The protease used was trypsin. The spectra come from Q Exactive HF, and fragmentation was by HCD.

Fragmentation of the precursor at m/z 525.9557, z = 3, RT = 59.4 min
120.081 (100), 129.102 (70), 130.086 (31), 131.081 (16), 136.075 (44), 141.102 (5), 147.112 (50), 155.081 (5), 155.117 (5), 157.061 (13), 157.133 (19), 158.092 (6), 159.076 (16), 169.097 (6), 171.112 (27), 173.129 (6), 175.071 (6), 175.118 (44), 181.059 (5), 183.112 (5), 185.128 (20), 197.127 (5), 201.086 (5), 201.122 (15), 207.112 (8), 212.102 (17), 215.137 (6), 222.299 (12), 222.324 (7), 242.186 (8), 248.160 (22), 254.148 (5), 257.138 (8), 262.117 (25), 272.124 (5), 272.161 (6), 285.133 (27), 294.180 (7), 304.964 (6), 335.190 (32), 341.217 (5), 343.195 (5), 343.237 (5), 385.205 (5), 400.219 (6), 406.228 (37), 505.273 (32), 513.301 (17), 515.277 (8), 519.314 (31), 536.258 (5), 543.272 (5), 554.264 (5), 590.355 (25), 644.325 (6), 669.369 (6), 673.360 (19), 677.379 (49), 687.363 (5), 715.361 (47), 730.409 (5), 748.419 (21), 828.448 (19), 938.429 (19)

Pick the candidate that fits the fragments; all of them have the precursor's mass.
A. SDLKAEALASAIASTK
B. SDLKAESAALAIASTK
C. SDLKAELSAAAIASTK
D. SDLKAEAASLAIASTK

Which one? A, SDLKAEALASAIASTK.

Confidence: secure
Ion assignments: 147.112 = y1, 248.160 = y2, 335.190 = y3, 406.228 = y4, 519.314 = y5, 590.355 = y6, 677.379 = y7, 748.419 = y8, 515.277 = b5, 644.325 = b6, 715.361 = b7, 828.448 = b8, 129.102 = y1-H2O, 130.086 = y1-NH3, 730.409 = y8-H2O, 175.071 = a2, 687.363 = a7, 254.148 = internal LAS-H2O, 272.124 = internal AEA, 272.161 = internal LAS, 343.195 = internal ALAS, 385.205 = internal AEAL, 400.219 = internal KAEA